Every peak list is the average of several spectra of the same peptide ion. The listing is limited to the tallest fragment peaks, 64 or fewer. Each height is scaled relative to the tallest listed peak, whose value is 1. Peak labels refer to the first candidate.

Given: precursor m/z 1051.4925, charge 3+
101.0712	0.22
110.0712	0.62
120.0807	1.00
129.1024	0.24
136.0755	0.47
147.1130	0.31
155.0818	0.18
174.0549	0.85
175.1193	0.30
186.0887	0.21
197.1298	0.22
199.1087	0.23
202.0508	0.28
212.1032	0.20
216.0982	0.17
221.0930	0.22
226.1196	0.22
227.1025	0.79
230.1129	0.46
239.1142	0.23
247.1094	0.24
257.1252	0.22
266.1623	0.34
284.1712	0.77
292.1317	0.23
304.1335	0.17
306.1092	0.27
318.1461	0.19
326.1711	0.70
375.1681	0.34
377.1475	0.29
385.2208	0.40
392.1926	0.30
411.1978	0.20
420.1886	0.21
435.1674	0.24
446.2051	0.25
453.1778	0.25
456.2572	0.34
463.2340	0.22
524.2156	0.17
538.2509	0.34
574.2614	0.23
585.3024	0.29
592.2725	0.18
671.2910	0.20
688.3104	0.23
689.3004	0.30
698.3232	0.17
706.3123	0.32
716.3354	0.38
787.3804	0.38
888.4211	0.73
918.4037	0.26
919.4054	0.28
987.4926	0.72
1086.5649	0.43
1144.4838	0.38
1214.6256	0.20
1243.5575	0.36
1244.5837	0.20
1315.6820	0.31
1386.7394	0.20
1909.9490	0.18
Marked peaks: 147.11 y_1 +K, 284.17 y_2 +H, 385.22 y_3 +T, 456.26 y_4 +A, 585.30 y_5 +E, 716.34 y_6 +M, 787.38 y_7 +A, 888.42 y_8 +T, 987.49 y_9 +V, 1086.56 y_10 +V, 1214.63 y_11 +Q, 1315.68 y_12 +T, 1909.95 y_17, 221.09 b_2 +YG, 292.13 b_3 +A, 420.19 b_5 +GA, 592.27 b_7 +AT, 706.31 b_8 +N, 918.40 b_10 +PD, 1144.48 b_12 +PE, 1243.56 b_13 +V, 129.10 y_1-H2O, 266.16 y_2-H2O, 698.32 y_6-H2O, 574.26 b_7-H2O, 688.31 b_8-H2O, 689.30 b_8-NH3, 392.19 a_5, 186.09 internal GAG, 199.11 internal PE-CO, 212.10 internal NP, 216.10 internal TN, 227.10 internal PE, 230.11 internal TQ, 239.11 internal TH, 257.13 internal GAGA, 304.13 internal TAM, 306.11 internal SW[+31.9898], 326.17 internal PEV, 377.15 internal SW[+31.9898]A, 435.17 internal FSW[+31.9898]-H2O, 453.18 internal FSW[+31.9898], 524.22 internal FSW[+31.9898]A, 538.25 internal PDPEV, 101.07 immonium Q, 110.07 immonium H, 120.08 immonium F, 136.08 immonium Y, 919.41 b_10 13C
Interpretation: YGAGAATNPDPEVFSW[+31.9898]AATQVVTAMEATHK
Confidence in the match: 99%
Modified residues: dioxidation on W16; Chemical formula: C138H206N36O47S; Monoisotopic mass: 3151.4557 Da; From protein: Xylose isomerase (xylA, P00944); Location: 150-179; Order taken from the database: Y1-G2, G4-A5, A6-T7, P9-D10, P11-E12, F14-A18

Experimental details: The sample was obtained from Escherichia coli. Fragmentation used: HCD.